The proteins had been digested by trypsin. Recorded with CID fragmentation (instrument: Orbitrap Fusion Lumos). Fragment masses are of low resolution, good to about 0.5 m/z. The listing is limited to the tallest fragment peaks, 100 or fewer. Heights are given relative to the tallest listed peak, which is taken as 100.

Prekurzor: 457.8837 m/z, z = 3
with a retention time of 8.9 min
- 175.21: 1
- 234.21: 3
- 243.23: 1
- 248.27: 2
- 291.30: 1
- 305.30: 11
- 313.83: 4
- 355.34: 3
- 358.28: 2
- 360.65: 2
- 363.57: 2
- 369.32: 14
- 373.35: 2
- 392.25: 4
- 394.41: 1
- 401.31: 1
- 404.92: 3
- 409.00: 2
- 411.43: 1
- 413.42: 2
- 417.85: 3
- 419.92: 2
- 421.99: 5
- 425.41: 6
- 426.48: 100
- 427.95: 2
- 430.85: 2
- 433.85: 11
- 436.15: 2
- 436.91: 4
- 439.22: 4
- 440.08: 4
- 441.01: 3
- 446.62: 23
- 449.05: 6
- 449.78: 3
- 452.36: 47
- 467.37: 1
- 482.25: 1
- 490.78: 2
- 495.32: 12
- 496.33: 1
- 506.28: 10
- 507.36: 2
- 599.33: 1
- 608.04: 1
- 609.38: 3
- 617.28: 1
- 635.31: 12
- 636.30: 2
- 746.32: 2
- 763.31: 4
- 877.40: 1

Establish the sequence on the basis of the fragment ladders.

The precursor at m/z 457.8837, charge 3+, has a neutral mass of 1370.629 Da.

Here is the y series, read from the C-terminus and starting from water plus a proton (19.018):
y 392.25: +373.23 = residues left unassigned
y 506.28: +114.03 = N
y 635.31: +129.03 = E
y 763.31: +128.00 = Q
y 877.40: +114.09 = N
Whole peptide (MH+) minus the last y ion: 494.24 = possibly H + Q, after taking off the terminal +229.16 (order not shown)

b series, read from the N-terminus, starting from a proton (1.007):
b1 358.28: +357.27 = Q with the terminal +229.16
b2 495.32: +137.04 = H
b3 609.38: +114.06 = N

What the steps support is (+229.16)-QHNQEN{373.23}; they leave the rest open.

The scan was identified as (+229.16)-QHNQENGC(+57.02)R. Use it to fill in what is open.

GC(+57.02)R accounts for the 373.23 gap (calc. 373.153).
Its calculated mass is 1370.631 Da, and the precursor gives 1370.629.

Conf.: firm, 99%
Assignments: 452.36 (parent-H2O+++) | 369.32 (b4++) | 635.31 (y5) | 495.32 (b2) | 433.85 (b5++) | 305.30 (b3++) | 506.28 (y4) | 763.31 (y6) | 439.22 (y7++) | 392.25 (y3) | 609.38 (b3) | 248.27 (b2++) | 490.78 (b6++) | 358.28 (b1) | 507.36 (y4 M+1) | 636.30 (y5 M+1) | 496.33 (b2 M+1) | 877.40 (y7)